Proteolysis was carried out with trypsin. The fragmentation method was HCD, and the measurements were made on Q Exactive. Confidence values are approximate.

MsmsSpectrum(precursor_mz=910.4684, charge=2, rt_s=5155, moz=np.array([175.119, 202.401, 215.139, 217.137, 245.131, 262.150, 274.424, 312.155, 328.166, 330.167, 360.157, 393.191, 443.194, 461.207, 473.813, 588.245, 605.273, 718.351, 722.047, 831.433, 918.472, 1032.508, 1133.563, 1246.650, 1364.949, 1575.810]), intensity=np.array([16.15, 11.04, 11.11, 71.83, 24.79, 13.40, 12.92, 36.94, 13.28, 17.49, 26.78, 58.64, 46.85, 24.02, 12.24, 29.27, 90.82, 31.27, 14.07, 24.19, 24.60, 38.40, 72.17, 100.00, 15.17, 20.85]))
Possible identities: {"MIDTILTNSLLPDMSR": "high"}
PTMs: none | Chemical formula: C77H134N20O26S2 | Monoisotopic mass: 1818.9220 Da | Precursor mass error: +0.2 ppm | Share of listed intensity explained: 91% | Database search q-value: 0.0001 | Measured neutral mass: 1818.922 Da | Residues whose order the peaks leave open: M1-I2, P12-D13
Annotation:
  175.12 y1
  262.15 y2
  393.19 y3
  605.27 y5
  718.35 y6
  831.43 y7
  918.47 y8
  1032.51 y9
  1133.56 y10
  1246.65 y11
  1575.81 y14
  245.13 b2
  360.16 b3
  461.21 b4
  588.25 y5-NH3
  443.19 b4-H2O
  217.14 a2
  215.14 internal TI
  312.16 internal IDT-H2O
  330.17 internal IDT